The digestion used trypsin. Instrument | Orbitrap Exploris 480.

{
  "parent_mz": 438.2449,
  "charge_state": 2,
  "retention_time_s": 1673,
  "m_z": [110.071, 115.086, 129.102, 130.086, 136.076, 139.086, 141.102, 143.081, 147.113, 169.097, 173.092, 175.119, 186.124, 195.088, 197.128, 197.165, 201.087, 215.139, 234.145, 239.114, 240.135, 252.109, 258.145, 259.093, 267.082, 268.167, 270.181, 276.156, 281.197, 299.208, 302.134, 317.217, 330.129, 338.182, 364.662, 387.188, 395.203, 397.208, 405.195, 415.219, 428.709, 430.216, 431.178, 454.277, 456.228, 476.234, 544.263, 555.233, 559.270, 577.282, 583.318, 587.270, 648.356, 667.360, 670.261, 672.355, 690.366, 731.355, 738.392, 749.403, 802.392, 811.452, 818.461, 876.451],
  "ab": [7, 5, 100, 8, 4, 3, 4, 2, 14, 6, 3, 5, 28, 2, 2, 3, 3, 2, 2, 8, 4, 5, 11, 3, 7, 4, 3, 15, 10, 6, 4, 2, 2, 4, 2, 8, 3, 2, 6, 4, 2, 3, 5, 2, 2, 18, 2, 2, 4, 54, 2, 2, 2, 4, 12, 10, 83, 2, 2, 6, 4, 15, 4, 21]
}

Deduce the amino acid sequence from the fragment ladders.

Charge 2+ and m/z 438.2449 put the neutral mass of the precursor at 874.475 Da.

y-ion ladder, read starting at the C-terminus, from H2O plus a proton (19.018):
y1 147.113: +128.095 = K
y2 276.156: +129.043 = E
y3 405.195: +129.039 = E
y4 476.234: +71.039 = A
y5 577.282: +101.048 = T
y6 690.366: +113.084 = L/I
y7 818.461: +128.095 = K
MH+ minus the last y ion: 57.02 = G

b ions read from the N-terminal end; the starting point is a proton (1.007):
b2 186.124: +185.117 = a gap that may be G + K (this step gives no order)
b3 299.208: +113.084 = L/I

Matched peptide: GKLTAEEK. Calculated mass: 874.476 Da. Caveat: nothing in these steps tells L from I.

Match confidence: 0.99
Fragment assignments:
  129.102 y1-18
  690.366 y6
  577.282 y5
  186.124 b2
  476.234 y4
  276.156 y2
  147.113 y1
  258.145 y2-18
  672.355 y6-18
  281.197 b3-18
  387.188 y3-18
  130.086 y1-17
  299.208 b3
  169.097 b2-17
  405.195 y3
  431.178 internal TAEE
  818.461 y7
  302.134 internal TAE
  415.219 internal LTAE
  559.270 y5-18
  173.092 internal TA
  201.087 internal AE
  259.093 internal EE
  215.139 internal LT
  330.129 internal AEE
  197.128 internal LT-18